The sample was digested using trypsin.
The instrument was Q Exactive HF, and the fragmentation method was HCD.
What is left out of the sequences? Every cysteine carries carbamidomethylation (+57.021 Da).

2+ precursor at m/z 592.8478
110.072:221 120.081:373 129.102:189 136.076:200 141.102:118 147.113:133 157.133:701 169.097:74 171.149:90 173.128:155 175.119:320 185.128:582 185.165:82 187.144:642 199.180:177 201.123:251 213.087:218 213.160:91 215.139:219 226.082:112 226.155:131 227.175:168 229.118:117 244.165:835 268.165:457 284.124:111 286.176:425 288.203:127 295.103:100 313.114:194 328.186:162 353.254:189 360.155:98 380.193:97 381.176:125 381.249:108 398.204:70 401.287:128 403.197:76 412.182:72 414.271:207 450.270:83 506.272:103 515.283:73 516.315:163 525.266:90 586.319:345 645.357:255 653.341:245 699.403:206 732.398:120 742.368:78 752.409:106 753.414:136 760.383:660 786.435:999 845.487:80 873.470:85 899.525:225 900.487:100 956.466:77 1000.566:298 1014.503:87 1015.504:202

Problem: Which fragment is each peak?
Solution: 147.113 [y(1)] | 244.165 [y(2)] | 414.271 [y(4)] | 586.319 [y(6)] | 699.403 [y(7)] | 786.435 [y(8)] | 899.525 [y(9)] | 1000.566 [y(10)] | 185.128 [b(2)] | 286.176 [b(3)] | 129.102 [y(1)-H2O] | 226.155 [y(2)-H2O] | 268.165 [b(3)-H2O] | 381.249 [b(4)-H2O] | 753.414 [b(8)-H2O] | 157.133 [a(2)] | 173.128 [internal IS-CO] | 187.144 [internal LT-CO] | 201.123 [internal IS] | 215.139 [internal LT]

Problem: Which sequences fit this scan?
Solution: ALTISIGDGLPK
Posterior probability: 99%
Likely co-fragmented peptide: APDFVFYAPR, 2+, precursor 591.80. Ions: 169.097 [b(2)] | 175.119 [y(1)] | 284.124 [b(3)] | 506.272 [y(4)] | 653.341 [y(5)] | 752.409 [y(6)] | 1014.503 [y(8)]